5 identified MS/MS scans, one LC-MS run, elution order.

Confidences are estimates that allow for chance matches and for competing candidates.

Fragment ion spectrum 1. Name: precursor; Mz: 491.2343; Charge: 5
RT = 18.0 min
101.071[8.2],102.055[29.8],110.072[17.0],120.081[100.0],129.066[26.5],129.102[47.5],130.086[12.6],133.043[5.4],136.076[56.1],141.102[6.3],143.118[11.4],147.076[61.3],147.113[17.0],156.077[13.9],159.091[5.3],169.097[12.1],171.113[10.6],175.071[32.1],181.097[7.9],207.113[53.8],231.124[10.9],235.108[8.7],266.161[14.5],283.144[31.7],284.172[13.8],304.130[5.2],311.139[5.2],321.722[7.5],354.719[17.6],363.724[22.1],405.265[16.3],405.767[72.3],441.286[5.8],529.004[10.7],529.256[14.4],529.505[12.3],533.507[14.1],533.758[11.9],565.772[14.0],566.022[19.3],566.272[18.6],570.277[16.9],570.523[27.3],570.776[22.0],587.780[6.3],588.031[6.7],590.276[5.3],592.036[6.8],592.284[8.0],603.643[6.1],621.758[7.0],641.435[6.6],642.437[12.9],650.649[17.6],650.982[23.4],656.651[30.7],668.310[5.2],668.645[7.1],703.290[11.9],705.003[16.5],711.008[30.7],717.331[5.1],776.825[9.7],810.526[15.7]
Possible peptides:
  SSFYC[+57.0215]C[+57.0215]KEHQRQDWKKHK [fairly high, 90%]
Modified residues: carbamidomethylation on C5 and carbamidomethylation on C6; Theoretical neutral mass: 2451.1325 Da; Mass error: +1.1 ppm; Share of listed intensity explained: 43%; Order not fixed by the main ion series: C5-D13, W14-K16
Ions assigned:
101.071[8.2] <Imm-Q>,102.055[29.8] <Imm-E>,110.072[17.0] <Imm-H>,120.081[100.0] <Imm-F>,129.066[26.5] <?>,129.102[47.5] <y_1-H2O+>,130.086[12.6] <y_1-NH3+>,133.043[5.4] <Imm-C(cam)>,136.076[56.1] <Imm-Y>,141.102[6.3] <?>,143.118[11.4] <?>,147.076[61.3] <a_2+>,147.113[17.0] <y_1+>,156.077[13.9] <?>,159.091[5.3] <Imm-W>,169.097[12.1] <?>,171.113[10.6] <?>,175.071[32.1] <b_2+>,181.097[7.9] <?>,207.113[53.8] <?>,231.124[10.9] <?>,235.108[8.7] <?>,266.161[14.5] <y_2-H2O+>,283.144[31.7] <?>,284.172[13.8] <y_2+>,304.130[5.2] <b_3-H2O+>,311.139[5.2] <?>,321.722[7.5] <?>,354.719[17.6] <?>,363.724[22.1] <y_5++>,405.265[16.3] <?>,405.767[72.3] <?>,441.286[5.8] <?>,529.004[10.7] <?>,529.256[14.4] <?>,529.505[12.3] <?>,533.507[14.1] <?>,533.758[11.9] <?>,565.772[14.0] <?>,566.022[19.3] <?>,566.272[18.6] <?>,570.277[16.9] <?>,570.523[27.3] <?>,570.776[22.0] <?>,587.780[6.3] <?>,588.031[6.7] <?>,590.276[5.3] <?>,592.036[6.8] <?>,592.284[8.0] <?>,603.643[6.1] <?>,621.758[7.0] <?>,641.435[6.6] <?>,642.437[12.9] <?>,650.649[17.6] <?>,650.982[23.4] <?>,656.651[30.7] <y_14+++>,668.310[5.2] <?>,668.645[7.1] <?>,703.290[11.9] <?>,705.003[16.5] <?>,711.008[30.7] <y_15+++>,717.331[5.1] <?>,776.825[9.7] <?>,810.526[15.7] <?>

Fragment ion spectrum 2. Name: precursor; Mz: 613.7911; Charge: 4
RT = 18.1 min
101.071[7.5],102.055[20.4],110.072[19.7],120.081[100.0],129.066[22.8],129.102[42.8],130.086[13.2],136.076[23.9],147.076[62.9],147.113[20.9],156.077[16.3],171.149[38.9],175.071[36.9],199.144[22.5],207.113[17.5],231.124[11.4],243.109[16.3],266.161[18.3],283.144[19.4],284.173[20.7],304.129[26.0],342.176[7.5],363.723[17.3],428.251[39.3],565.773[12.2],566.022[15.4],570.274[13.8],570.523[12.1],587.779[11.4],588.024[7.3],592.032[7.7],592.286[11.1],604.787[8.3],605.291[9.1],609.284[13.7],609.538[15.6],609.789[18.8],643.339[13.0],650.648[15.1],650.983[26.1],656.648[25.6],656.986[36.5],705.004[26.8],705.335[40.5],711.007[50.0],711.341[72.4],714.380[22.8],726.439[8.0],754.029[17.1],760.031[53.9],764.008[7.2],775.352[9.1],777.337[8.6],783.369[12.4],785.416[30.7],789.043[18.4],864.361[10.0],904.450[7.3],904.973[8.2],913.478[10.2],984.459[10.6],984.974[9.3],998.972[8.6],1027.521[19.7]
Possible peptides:
  SSFYC[+57.0215]C[+57.0215]KEHQRQDWKKHK [fairly high, 90%]
Modified residues: carbamidomethylation on C5 and carbamidomethylation on C6; Theoretical neutral mass: 2451.1325 Da; Mass error: +1.2 ppm; Share of listed intensity explained: 58%; Order not fixed by the main ion series: C6-D13, W14-K16
Ions assigned:
101.071[7.5] <Imm-Q>,102.055[20.4] <Imm-E>,110.072[19.7] <Imm-H>,120.081[100.0] <Imm-F>,129.066[22.8] <?>,129.102[42.8] <y_1-H2O+>,130.086[13.2] <y_1-NH3+>,136.076[23.9] <Imm-Y>,147.076[62.9] <a_2+>,147.113[20.9] <y_1+>,156.077[16.3] <?>,171.149[38.9] <?>,175.071[36.9] <b_2+>,199.144[22.5] <?>,207.113[17.5] <?>,231.124[11.4] <?>,243.109[16.3] <?>,266.161[18.3] <y_2-H2O+>,283.144[19.4] <?>,284.173[20.7] <y_2+>,304.129[26.0] <b_3-H2O+>,342.176[7.5] <?>,363.723[17.3] <y_5++>,428.251[39.3] <?>,565.773[12.2] <?>,566.022[15.4] <?>,570.274[13.8] <y_16++++>,570.523[12.1] <y_16++++ iso1>,587.779[11.4] <?>,588.024[7.3] <?>,592.032[7.7] <y_17++++>,592.286[11.1] <y_17++++ iso1>,604.787[8.3] <?>,605.291[9.1] <?>,609.284[13.7] <prec-H2O++++>,609.538[15.6] <prec-NH3++++>,609.789[18.8] <prec-NH3++++ iso1>,643.339[13.0] <?>,650.648[15.1] <?>,650.983[26.1] <?>,656.648[25.6] <y_14+++>,656.986[36.5] <y_14+++ iso1>,705.004[26.8] <?>,705.335[40.5] <?>,711.007[50.0] <y_15+++>,711.341[72.4] <y_15+++ iso1>,714.380[22.8] <?>,726.439[8.0] <y_5+>,754.029[17.1] <?>,760.031[53.9] <y_16+++>,764.008[7.2] <?>,775.352[9.1] <?>,777.337[8.6] <?>,783.369[12.4] <?>,785.416[30.7] <?>,789.043[18.4] <y_17+++>,864.361[10.0] <?>,904.450[7.3] <y_13++>,904.973[8.2] <?>,913.478[10.2] <?>,984.459[10.6] <?>,984.974[9.3] <?>,998.972[8.6] <?>,1027.521[19.7] <?>

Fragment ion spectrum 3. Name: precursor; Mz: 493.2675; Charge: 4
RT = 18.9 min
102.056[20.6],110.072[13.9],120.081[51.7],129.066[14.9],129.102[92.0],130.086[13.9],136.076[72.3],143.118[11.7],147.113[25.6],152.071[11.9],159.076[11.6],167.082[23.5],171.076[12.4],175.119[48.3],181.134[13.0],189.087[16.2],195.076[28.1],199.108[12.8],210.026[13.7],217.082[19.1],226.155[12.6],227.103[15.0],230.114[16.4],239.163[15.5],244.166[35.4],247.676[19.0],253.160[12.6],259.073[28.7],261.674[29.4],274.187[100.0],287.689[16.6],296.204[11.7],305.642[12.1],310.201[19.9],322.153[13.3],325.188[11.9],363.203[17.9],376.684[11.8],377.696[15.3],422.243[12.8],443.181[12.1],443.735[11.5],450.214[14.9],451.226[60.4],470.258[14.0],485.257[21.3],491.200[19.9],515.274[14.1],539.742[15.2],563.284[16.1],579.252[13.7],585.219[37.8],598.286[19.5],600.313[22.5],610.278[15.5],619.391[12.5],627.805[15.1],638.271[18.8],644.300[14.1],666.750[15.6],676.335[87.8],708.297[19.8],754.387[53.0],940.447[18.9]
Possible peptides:
  KKPPPAPEGKGEPGPNDVR [high, 99%]
Modified residues: none; Theoretical neutral mass: 1969.0381 Da; Mass error: +1.4 ppm; Share of listed intensity explained: 42%; Order not fixed by the main ion series: P5-A6, G9-K10, G11-E12, P13-G14, P15-D17
Ions assigned:
102.056[20.6] <Imm-E>,110.072[13.9] <?>,120.081[51.7] <?>,129.066[14.9] <?>,129.102[92.0] <b_2++>,130.086[13.9] <?>,136.076[72.3] <?>,143.118[11.7] <?>,147.113[25.6] <?>,152.071[11.9] <?>,159.076[11.6] <?>,167.082[23.5] <?>,171.076[12.4] <?>,175.119[48.3] <y_1+>,181.134[13.0] <?>,189.087[16.2] <?>,195.076[28.1] <?>,199.108[12.8] <?>,210.026[13.7] <?>,217.082[19.1] <?>,226.155[12.6] <b_4++>,227.103[15.0] <?>,230.114[16.4] <?>,239.163[15.5] <?>,244.166[35.4] <?>,247.676[19.0] <?>,253.160[12.6] <?>,259.073[28.7] <?>,261.674[29.4] <?>,274.187[100.0] <y_2+>,287.689[16.6] <?>,296.204[11.7] <?>,305.642[12.1] <?>,310.201[19.9] <b_6++>,322.153[13.3] <?>,325.188[11.9] <?>,363.203[17.9] <internal-PPPA>,376.684[11.8] <?>,377.696[15.3] <y_7++>,422.243[12.8] <?>,443.181[12.1] <?>,443.735[11.5] <?>,450.214[14.9] <?>,451.226[60.4] <y_13+++>,470.258[14.0] <?>,485.257[21.3] <?>,491.200[19.9] <?>,515.274[14.1] <?>,539.742[15.2] <?>,563.284[16.1] <y_11++>,579.252[13.7] <?>,585.219[37.8] <?>,598.286[19.5] <internal-PEGKGE>,600.313[22.5] <y_5+>,610.278[15.5] <?>,619.391[12.5] <b_6+>,627.805[15.1] <y_12++>,638.271[18.8] <?>,644.300[14.1] <?>,666.750[15.6] <?>,676.335[87.8] <y_13++>,708.297[19.8] <?>,754.387[53.0] <y_7+>,940.447[18.9] <y_9+>

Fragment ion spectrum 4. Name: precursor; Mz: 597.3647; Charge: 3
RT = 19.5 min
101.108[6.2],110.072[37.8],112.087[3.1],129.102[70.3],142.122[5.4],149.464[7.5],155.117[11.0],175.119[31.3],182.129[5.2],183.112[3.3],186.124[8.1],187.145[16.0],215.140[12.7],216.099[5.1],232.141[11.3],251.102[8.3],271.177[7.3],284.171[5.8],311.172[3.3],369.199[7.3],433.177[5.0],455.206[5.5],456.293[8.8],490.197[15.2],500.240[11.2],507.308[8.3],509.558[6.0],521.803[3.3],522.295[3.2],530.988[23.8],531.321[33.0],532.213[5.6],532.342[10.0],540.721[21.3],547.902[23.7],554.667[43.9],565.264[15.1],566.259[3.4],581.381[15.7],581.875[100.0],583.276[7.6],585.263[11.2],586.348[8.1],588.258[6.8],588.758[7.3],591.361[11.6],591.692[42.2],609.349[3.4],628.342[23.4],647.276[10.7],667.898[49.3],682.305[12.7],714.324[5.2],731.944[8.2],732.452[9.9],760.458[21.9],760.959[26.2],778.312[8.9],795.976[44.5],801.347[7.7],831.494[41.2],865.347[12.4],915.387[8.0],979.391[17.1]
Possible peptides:
  KAAGKGDVPTKRPPVLR [high, 99%]
Modified residues: none; Theoretical neutral mass: 1789.0686 Da; Mass error: +2.0 ppm; Share of listed intensity explained: 57%; Order not fixed by the main ion series: G6-D7, P9-R12, P13-L16
Ions assigned:
101.108[6.2] <a_1+>,110.072[37.8] <?>,112.087[3.1] <Imm-R-NH3>,129.102[70.3] <?>,142.122[5.4] <?>,149.464[7.5] <?>,155.117[11.0] <?>,175.119[31.3] <y_1+>,182.129[5.2] <b_2-H2O+>,183.112[3.3] <b_2-NH3+>,186.124[8.1] <internal-GK>,187.145[16.0] <?>,215.140[12.7] <?>,216.099[5.1] <?>,232.141[11.3] <?>,251.102[8.3] <?>,271.177[7.3] <b_3+>,284.171[5.8] <?>,311.172[3.3] <b_4-NH3+>,369.199[7.3] <?>,433.177[5.0] <?>,455.206[5.5] <?>,456.293[8.8] <b_5+>,490.197[15.2] <?>,500.240[11.2] <?>,507.308[8.3] <y_14+++>,509.558[6.0] <?>,521.803[3.3] <?>,522.295[3.2] <?>,530.988[23.8] <y_15+++>,531.321[33.0] <y_15+++ iso1>,532.213[5.6] <?>,532.342[10.0] <y_9++>,540.721[21.3] <?>,547.902[23.7] <?>,554.667[43.9] <y_16+++>,565.264[15.1] <?>,566.259[3.4] <?>,581.381[15.7] <y_5+>,581.875[100.0] <y_10++>,583.276[7.6] <?>,585.263[11.2] <?>,586.348[8.1] <?>,588.258[6.8] <?>,588.758[7.3] <?>,591.361[11.6] <prec-H2O+++>,591.692[42.2] <prec-NH3+++>,609.349[3.4] <?>,628.342[23.4] <b_7+>,647.276[10.7] <?>,667.898[49.3] <y_12++>,682.305[12.7] <?>,714.324[5.2] <?>,731.944[8.2] <y_13++>,732.452[9.9] <y_13++ iso1>,760.458[21.9] <y_14++>,760.959[26.2] <y_14++ iso1>,778.312[8.9] <?>,795.976[44.5] <y_15++>,801.347[7.7] <?>,831.494[41.2] <y_16++>,865.347[12.4] <?>,915.387[8.0] <?>,979.391[17.1] <?>

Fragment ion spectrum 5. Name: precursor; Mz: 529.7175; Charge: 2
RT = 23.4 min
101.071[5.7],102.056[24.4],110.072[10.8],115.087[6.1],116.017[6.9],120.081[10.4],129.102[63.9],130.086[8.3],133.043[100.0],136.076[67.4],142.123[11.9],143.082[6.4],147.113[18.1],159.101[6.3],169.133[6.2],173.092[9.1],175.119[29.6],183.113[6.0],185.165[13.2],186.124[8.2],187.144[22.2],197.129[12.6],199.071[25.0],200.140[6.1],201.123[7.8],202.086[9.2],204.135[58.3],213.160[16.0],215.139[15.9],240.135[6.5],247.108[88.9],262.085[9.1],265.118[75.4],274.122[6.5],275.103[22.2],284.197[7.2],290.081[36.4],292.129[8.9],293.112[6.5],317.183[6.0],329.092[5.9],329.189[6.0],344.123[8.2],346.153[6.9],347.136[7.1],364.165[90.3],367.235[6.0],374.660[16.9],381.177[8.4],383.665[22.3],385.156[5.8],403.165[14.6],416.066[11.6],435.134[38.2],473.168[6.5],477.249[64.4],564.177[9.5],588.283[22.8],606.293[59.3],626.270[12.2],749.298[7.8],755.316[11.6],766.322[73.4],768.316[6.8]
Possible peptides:
  Q[+0.9840]YC[+57.0215]ELC[+57.0215]GK [high, 99%]
Modified residues: deamidation on Q1, carbamidomethylation on C3 and carbamidomethylation on C6; Theoretical neutral mass: 1057.4209 Da; Mass error: -0.4 ppm; Share of listed intensity explained: 68%; Order not fixed by the main ion series: Q1-Y2
Ions assigned:
101.071[5.7] <?>,102.056[24.4] <a_1+>,110.072[10.8] <?>,115.087[6.1] <?>,116.017[6.9] <?>,120.081[10.4] <?>,129.102[63.9] <y_1-H2O+>,130.086[8.3] <y_1-NH3+>,133.043[100.0] <Imm-C(cam)>,136.076[67.4] <Imm-Y>,142.123[11.9] <?>,143.082[6.4] <?>,147.113[18.1] <y_1+>,159.101[6.3] <?>,169.133[6.2] <?>,173.092[9.1] <?>,175.119[29.6] <?>,183.113[6.0] <?>,185.165[13.2] <?>,186.124[8.2] <y_2-H2O+>,187.144[22.2] <?>,197.129[12.6] <?>,199.071[25.0] <?>,200.140[6.1] <?>,201.123[7.8] <?>,202.086[9.2] <?>,204.135[58.3] <y_2+>,213.160[16.0] <?>,215.139[15.9] <?>,240.135[6.5] <?>,247.108[88.9] <?>,262.085[9.1] <internal-C[+57.0215]E-CO>,265.118[75.4] <a_2+>,274.122[6.5] <internal-LC[+57.0215]>,275.103[22.2] <b_2-H2O+>,284.197[7.2] <?>,290.081[36.4] <internal-C[+57.0215]E>,292.129[8.9] <?>,293.112[6.5] <b_2+>,317.183[6.0] <?>,329.092[5.9] <?>,329.189[6.0] <?>,344.123[8.2] <?>,346.153[6.9] <y_3-H2O+>,347.136[7.1] <y_3-NH3+>,364.165[90.3] <y_3+>,367.235[6.0] <?>,374.660[16.9] <y_6-H2O++>,381.177[8.4] <?>,383.665[22.3] <y_6++>,385.156[5.8] <internal-C[+57.0215]EL-H2O>,403.165[14.6] <internal-C[+57.0215]EL>,416.066[11.6] <?>,435.134[38.2] <b_3-H2O+>,473.168[6.5] <?>,477.249[64.4] <y_4+>,564.177[9.5] <b_4-H2O+>,588.283[22.8] <y_5-H2O+>,606.293[59.3] <y_5+>,626.270[12.2] <?>,749.298[7.8] <y_6-NH3+>,755.316[11.6] <?>,766.322[73.4] <y_6+>,768.316[6.8] <?>

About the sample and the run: Sample source (organism): Homo sapiens. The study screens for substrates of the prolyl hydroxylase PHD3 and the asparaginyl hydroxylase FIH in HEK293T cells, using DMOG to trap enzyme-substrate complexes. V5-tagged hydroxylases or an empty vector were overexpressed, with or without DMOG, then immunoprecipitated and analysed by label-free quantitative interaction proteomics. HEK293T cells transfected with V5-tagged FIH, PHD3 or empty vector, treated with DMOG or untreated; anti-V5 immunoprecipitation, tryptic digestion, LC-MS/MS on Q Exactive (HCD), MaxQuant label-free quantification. Experimental condition: strain: HEK293T; medium: DMEM with 10% fetal calf serum and 2 mM glutamine; method: Q Exactive, HCD, label-free. Proteins were proteolysed with trypsin. Note that fragmentation was by HCD.